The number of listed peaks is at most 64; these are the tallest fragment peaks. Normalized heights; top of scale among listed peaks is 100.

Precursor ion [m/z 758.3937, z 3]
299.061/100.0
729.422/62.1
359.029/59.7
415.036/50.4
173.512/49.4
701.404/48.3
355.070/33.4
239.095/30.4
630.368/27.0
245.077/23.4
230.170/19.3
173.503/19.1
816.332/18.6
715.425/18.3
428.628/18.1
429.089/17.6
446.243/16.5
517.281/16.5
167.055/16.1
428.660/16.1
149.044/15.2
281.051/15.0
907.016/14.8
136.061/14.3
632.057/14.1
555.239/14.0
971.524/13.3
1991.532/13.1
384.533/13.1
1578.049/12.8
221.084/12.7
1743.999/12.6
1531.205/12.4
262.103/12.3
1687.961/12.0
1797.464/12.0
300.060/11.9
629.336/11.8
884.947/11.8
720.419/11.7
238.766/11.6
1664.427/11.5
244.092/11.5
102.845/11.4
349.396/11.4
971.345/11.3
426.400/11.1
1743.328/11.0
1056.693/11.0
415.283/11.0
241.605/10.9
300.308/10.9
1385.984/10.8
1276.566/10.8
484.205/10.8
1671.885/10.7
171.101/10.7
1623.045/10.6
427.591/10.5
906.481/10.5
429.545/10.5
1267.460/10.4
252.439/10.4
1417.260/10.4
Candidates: {"[TMT6plex]-SEALAVDGAGK[TMT6plex]PGAEEAQD": "strong, 90%"}
Modifications: a TMT 6/10/11-plex tag on the N-terminus and a TMT 6/10/11-plex tag on K11 | Molecular formula: C90[13C]8H159N23[15N]2O36 | Monoisotopic mass: 2272.1589 Da | Error: +0.2 ppm | Intensity explained: 26% | Backbone bonds with an ion: 7 of 18 | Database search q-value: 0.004 | Protein's organism: Homo sapiens | Observed mass: 2272.159 Da | Termini: one end was not made by the enzyme | Order not shown by the fragments: S1-E2, V6-K11, P12-E15, E16-A17, Q18-D19
Ion assignments:
230.170 → cleaved tag
244.092 → y2-H2O
245.077 → y2-NH3
262.103 → y2
446.243 → b2
484.205 → internal PGAEE
517.281 → b3
555.239 → internal PGAEEA
630.368 → b4
701.404 → b5
720.419 → b11-H2O++
729.422 → b11++
816.332 → y8
906.481 → b15++

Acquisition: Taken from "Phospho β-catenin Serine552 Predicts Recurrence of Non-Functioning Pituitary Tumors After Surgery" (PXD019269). This sample is of Homo sapiens origin. SDS lysis of frozen tumour tissue, pooling per subgroup, trypsin digestion, TMT 4-plex labelling, basic pH RP fractionation into 12 fractions, TiO2 phosphopeptide enrichment; nanoLC-MS/MS on Orbitrap Fusion/Velos, HCD, data-dependent. The sample: material: pituitary tumour tissue; clinical group: non-functioning pituitary tumour; extract: TiO2 phosphopeptide enrichment; tmt channels: non-invasive/non-recurrent (126), invasive (127, 129), recurrent (130); fraction: bRPLC fraction 9. Protein digestion was performed with trypsin. Fragmentation type: HCD.